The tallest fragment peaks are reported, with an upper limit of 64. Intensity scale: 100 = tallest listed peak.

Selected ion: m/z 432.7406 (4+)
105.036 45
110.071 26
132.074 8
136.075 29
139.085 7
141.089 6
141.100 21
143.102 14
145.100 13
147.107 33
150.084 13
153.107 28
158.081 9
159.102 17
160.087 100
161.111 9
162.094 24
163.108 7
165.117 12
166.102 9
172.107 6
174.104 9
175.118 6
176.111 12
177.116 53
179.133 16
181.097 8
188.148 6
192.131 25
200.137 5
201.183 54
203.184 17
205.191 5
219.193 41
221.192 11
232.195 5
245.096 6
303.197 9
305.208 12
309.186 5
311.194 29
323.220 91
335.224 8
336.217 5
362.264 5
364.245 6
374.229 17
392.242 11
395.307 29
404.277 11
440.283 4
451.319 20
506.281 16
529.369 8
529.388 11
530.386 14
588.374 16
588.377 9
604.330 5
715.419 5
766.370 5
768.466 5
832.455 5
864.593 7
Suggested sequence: [iTRAQ8plex]-SNYNLPM[Oxidation]HK[iTRAQ8plex]
Confidence: good, 90%
Alternative assignments: none
Modifications: an iTRAQ 8-plex tag on the N-terminus, oxidation on M7 and an iTRAQ 8-plex tag on K9
Formula: C62[13C]14H122N20[15N]2O21S
Precursor error: +2.7 ppm
Intensity explained: 13%
Cleavages seen: 5 of 8
Protein: Large ribosomal subunit protein uL4 (Rpl4, Q9D8E6)
Residues: 275-283
Taxon: Mus musculus
What each peak is: 451.319 = y1 +K[iTRAQ8plex], 588.377 = y2 +H, 832.455 = y4 +PM[Oxidation], 392.242 = b1 +[iTRAQ8plex]-S, 506.281 = b2 +N, 768.466 = y4-CH4SO, 766.370 = b4-NH3, 364.245 = a1, 110.071 = immonium H, 136.075 = immonium Y, 305.208 = whole tag

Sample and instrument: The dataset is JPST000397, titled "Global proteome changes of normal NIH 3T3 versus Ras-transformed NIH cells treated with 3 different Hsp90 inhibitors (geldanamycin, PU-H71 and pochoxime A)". The sample was taken from Mus musculus. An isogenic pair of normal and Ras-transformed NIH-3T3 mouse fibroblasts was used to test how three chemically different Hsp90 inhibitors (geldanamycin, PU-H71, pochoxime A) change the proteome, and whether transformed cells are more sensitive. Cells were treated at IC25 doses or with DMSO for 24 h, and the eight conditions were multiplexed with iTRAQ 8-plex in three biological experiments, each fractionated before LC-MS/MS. Cell pellets after 24 h inhibitor or DMSO treatment; tryptic digestion, iTRAQ 8-plex labelling, peptide fractionation, LC-MS/MS on TripleTOF 5600, quantification with ProteinPilot. The sample: material: cultured fibroblast cells; time: 24 h treatment; medium: DMEM with 10% fetal bovine serum; mixed in run: normal NIH-3T3 and Ras-transformed NIH-3T3 cells treated with vehicle (DMSO), geldanamycin, PU-H71 or pochoxime A. The protease here was trypsin. Mass spectrometer: TripleTOF 5600.